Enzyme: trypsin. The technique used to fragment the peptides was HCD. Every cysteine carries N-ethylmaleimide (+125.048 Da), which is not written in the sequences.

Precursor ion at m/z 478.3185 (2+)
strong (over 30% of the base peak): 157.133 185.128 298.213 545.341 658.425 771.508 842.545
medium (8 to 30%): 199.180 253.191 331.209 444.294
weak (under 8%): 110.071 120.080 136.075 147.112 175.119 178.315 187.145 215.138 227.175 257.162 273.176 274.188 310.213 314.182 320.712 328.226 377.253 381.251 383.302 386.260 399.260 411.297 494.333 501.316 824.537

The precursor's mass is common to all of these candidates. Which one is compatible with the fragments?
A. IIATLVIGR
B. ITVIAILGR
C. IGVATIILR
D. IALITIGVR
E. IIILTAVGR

D

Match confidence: 99%
Ion assignments: 545.341 is y5 | 771.508 is y7 | 658.425 is y6 | 185.128 is b2 | 842.545 is y8 | 157.133 is a2 | 298.213 is b3 | 199.180 is internal-LI-CO | 444.294 is y4 | 331.209 is y3 | 227.175 is internal-LI | 377.253 is y7-H2O++ | 383.302 is a4 | 175.119 is y1 | 494.333 is b5-H2O | 386.260 is y7++ | 411.297 is b4 | 314.182 is y3-NH3 | 399.260 is internal-ALIT | 310.213 is internal-LIT-H2O | 328.226 is internal-LIT | 274.188 is y2 | 215.138 is internal-IT | 257.162 is y2-NH3 | 187.145 is internal-IT-CO | 320.712 is y6-H2O++ | 273.176 is y5++ | 824.537 is y8-H2O